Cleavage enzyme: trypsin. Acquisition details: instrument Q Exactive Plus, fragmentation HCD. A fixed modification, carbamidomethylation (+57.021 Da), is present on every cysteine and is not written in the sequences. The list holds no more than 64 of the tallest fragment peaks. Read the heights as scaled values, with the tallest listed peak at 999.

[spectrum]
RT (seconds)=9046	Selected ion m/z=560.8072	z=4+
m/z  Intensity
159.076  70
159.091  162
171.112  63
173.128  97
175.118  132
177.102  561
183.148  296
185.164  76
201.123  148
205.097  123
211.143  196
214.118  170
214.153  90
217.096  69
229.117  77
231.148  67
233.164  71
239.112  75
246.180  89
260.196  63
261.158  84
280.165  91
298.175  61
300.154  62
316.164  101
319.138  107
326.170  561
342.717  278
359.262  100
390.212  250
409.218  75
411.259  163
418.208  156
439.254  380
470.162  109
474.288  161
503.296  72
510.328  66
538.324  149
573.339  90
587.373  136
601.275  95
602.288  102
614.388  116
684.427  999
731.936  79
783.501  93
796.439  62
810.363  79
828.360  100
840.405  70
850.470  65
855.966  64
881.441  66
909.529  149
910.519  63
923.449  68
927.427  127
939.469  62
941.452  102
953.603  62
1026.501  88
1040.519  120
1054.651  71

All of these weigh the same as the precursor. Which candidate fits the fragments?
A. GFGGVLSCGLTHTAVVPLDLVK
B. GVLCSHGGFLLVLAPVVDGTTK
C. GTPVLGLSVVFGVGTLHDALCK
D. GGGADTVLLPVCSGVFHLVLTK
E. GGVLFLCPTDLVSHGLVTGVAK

A; GFGGVLSCGLTHTAVVPLDLVK. Counting the matched b and y ions gives 13 for A, 0 for B, 1 for C, 0 for D and 1 for E.

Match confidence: high, 99%
Peak identities:
177.102: a2
205.097: b2
214.118: int GGV
246.180: y2
319.138: b4
326.170: int PLD
342.717: y6++
359.262: y3
390.212: a5
409.218: int GLTH
418.208: b5
439.254: int PLDL
474.288: y4
538.324: int PLDLV
587.373: y5
684.427: y6
731.936: y14++
783.501: y7
953.603: y9
1054.651: y10